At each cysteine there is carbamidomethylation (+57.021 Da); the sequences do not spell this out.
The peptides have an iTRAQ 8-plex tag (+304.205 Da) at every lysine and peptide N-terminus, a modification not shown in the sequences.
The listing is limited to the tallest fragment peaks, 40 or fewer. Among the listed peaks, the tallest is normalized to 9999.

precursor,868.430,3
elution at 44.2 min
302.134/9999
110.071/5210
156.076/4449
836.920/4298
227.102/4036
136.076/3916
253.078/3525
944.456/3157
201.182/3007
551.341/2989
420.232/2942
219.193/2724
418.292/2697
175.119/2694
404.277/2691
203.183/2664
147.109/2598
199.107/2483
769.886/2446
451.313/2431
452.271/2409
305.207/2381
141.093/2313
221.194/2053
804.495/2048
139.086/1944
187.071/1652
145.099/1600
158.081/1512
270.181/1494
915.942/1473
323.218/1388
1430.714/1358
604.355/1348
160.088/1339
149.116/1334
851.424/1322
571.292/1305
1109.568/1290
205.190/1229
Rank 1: DIAGPDHVGLGSDYEGITTVPEG (prob. 90%)
Chemical formula: C106[13C]7H175N28[15N]O41
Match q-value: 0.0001
Protein: Dipeptidase (C7M84_020850, A0A3R7P503)
Protein positions: 368-390
Organism: Penaeus vannamei
Cleavage: one end was not made by the enzyme
Matched peaks: y3 302.134, imm H 110.071, imm Y 136.076, b16^2+ 944.456, b1 420.232, b13^2+ 769.886, y2-18 187.071, internal VGL 270.181, b15^2+ 915.942, b3 604.355, b14^2+ 851.424, b8 1109.568

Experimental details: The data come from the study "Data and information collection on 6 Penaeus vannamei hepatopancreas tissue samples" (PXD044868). The specimen is from Penaeus vannamei. Digestion protease: trypsin. The measurements were made on Q Exactive HF.